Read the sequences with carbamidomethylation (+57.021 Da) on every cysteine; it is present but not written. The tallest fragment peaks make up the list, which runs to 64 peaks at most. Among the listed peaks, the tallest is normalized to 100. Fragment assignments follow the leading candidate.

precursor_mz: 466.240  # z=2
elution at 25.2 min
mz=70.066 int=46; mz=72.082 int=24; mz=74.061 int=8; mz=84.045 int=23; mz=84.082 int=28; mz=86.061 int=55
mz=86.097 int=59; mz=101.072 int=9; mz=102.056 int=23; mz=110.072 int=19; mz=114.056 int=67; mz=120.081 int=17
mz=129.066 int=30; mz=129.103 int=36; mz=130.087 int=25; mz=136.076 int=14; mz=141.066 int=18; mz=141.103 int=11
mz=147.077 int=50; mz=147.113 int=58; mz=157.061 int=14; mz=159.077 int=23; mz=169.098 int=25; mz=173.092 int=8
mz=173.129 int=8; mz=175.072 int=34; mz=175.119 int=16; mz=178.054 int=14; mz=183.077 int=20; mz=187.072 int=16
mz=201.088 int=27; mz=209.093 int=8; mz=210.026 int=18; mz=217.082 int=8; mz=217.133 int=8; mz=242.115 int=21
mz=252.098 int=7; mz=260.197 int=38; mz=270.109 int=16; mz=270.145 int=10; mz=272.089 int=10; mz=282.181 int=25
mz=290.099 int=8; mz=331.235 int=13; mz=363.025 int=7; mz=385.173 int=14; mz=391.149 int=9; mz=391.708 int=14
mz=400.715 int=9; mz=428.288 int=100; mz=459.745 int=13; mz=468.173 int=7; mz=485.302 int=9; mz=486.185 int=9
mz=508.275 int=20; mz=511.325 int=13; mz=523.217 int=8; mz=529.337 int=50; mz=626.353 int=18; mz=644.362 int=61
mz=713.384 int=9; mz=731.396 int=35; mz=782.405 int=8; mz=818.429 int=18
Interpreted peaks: y1 +K = 147.113; y2 +L = 260.197; y3 +A = 331.235; y4 +P = 428.288; y5 +T = 529.337; y6 +D = 644.362; y7 +S = 731.396; y8 +S = 818.429; b1 +[+42.0106]-A = 114.056; b2 +S = 201.088; y1-H2O = 129.103; y1-NH3 = 130.087; y5-H2O = 511.325; y6-H2O = 626.353; y7-H2O = 713.384; y8-H2O++ = 400.715; b2-H2O = 183.077; b3-H2O = 270.109; b5-H2O = 486.185; a1 = 86.061; a2 = 173.092; internal-PA-CO = 141.103; internal-SS-CO = 147.077; internal-SS-H2O = 157.061; internal-PA = 169.098; internal-SS = 175.072; internal-DT = 217.082; internal-TPA = 270.145; internal-SSD-H2O = 272.089; internal-PAL = 282.181; internal-SSD = 290.099; internal-DTPA = 385.173; internal-SSDT = 391.149; immonium P = 70.066; immonium T = 74.061; immonium K-NH3 = 84.082; immonium L/I = 86.097
First choice: [+42.0106]-ASSDTPALK (confidence 0.99)
Formula: C39H66N10O16; Cleavages seen: 8 of 8; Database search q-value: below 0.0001; Neutral mass: 930.465 Da; Residues the ladder does not order: none

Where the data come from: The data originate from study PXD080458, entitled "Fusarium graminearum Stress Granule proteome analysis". The sample is from Fusarium graminearum. The sample: extract: stress granule-enriched fraction. Digestion of the proteins employed trypsin. Acquisition instrument: Q Exactive.